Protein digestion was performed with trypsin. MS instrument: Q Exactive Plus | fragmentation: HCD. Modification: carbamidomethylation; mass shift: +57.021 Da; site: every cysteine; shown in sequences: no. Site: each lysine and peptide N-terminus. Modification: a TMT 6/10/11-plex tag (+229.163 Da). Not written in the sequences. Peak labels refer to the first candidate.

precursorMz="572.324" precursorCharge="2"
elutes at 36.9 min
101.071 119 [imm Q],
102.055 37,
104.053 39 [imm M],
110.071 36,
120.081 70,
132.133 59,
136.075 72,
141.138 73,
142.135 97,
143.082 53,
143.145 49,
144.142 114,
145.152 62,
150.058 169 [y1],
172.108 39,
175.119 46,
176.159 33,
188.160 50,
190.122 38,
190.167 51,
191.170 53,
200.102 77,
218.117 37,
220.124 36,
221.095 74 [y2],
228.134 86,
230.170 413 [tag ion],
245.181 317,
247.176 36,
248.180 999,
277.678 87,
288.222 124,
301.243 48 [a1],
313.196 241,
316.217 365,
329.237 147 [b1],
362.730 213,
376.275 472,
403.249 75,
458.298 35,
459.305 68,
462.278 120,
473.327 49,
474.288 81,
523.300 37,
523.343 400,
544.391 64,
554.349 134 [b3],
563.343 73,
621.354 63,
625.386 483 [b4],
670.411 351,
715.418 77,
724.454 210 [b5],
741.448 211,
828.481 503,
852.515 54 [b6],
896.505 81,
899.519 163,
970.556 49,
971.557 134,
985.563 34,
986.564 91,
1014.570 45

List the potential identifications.
VPQAVQAAM
Posterior probability: 99%
Alternative assignments: none found

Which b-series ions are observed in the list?
b1, b3, b4, b5 and b6.